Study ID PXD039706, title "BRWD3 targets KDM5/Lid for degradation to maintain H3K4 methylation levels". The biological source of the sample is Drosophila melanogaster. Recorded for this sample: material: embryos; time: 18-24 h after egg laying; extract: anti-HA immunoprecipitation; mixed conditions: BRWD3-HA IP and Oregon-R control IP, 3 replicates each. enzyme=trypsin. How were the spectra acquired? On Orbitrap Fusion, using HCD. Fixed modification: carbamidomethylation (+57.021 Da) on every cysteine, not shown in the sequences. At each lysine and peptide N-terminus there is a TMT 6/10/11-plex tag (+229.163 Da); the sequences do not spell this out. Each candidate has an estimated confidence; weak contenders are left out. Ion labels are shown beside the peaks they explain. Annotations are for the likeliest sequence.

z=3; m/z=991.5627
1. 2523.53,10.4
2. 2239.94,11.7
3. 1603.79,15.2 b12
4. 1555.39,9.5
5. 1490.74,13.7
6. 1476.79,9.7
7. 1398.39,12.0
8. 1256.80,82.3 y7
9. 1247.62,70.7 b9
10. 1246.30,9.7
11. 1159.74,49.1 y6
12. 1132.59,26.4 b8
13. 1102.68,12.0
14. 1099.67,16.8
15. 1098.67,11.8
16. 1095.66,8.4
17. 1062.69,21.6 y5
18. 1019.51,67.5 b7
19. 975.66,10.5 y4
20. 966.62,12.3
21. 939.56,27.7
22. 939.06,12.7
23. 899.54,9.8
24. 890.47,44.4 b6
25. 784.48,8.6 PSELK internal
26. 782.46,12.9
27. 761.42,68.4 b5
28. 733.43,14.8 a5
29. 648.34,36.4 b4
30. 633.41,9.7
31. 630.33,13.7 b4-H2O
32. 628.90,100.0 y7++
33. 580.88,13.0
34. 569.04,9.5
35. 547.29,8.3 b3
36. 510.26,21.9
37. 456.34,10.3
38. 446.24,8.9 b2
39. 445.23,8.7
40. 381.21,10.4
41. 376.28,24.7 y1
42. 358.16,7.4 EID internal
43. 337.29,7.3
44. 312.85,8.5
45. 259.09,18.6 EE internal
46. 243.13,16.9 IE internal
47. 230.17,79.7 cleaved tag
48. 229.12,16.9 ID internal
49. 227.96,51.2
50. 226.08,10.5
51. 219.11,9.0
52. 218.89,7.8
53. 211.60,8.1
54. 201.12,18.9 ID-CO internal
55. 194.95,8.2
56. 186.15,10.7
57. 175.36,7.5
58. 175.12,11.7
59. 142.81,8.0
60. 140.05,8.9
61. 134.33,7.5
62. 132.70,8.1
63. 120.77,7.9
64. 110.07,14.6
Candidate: SETTIEEIDIENLPPSELKK (confidence 99%)
Formula: C123[13C]12H225N26[15N]3O44
Matched intensity: 63%
Protein match: N(Alpha)-acetyltransferase 15/16, isoform A (Naa15-16, Q9VWI2)
Location: 578-597
Taxon: Drosophila melanogaster